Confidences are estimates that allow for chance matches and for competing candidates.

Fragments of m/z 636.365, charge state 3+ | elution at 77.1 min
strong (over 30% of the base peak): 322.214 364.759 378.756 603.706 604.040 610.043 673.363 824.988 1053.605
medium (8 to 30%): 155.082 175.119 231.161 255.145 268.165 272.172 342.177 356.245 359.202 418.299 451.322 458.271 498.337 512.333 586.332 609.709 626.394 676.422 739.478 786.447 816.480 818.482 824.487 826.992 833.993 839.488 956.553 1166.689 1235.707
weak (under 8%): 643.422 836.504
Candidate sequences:
1. (tmtpro)-RLS(ph)LPGLLSQVSPR (prob. 99%)
Modified residues: a TMTpro tag on the N-terminus and phosphorylation on S3; Intensity explained: 66%; Protein: Alsin (ALS2, Q96Q42); Protein's organism: Homo sapiens
Labelled peaks: 155.082 internal-PG, 175.119 y1, 231.161 b1(2+), 255.145 y2-NH3, 268.165 internal-LPG, 272.172 y2, 322.214 b3-H3PO4(2+), 342.177 y3-NH3, 359.202 y3, 378.756 b4-H3PO4(2+), 458.271 y4, 512.333 b7-H3PO4(2+), 586.332 y5, 603.706 p-H3PO4(3+), 604.040 p-H3PO4(3+) 13C, 643.422 b3-H3PO4, 673.363 y6, 676.422 b10-H3PO4(2+), 786.447 y7, 956.553 y9, 1053.605 y10, 1166.689 y11, 1235.707 y12-H3PO4

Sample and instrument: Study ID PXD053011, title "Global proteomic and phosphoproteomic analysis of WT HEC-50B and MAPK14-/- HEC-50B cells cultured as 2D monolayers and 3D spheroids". The sample is from Homo sapiens. Experimental condition: strain: HEC-50B; material: cells; time: 12 days culture; extract: phosphopeptides (Fe-NTA enrichment); mixed conditions: wild type and MAPK14 knockout, 2D monolayer and 3D spheroid; fraction: 2. Protease used: trypsin. The measurements used Orbitrap Exploris 480 as the mass spectrometer and HCD for fragmentation.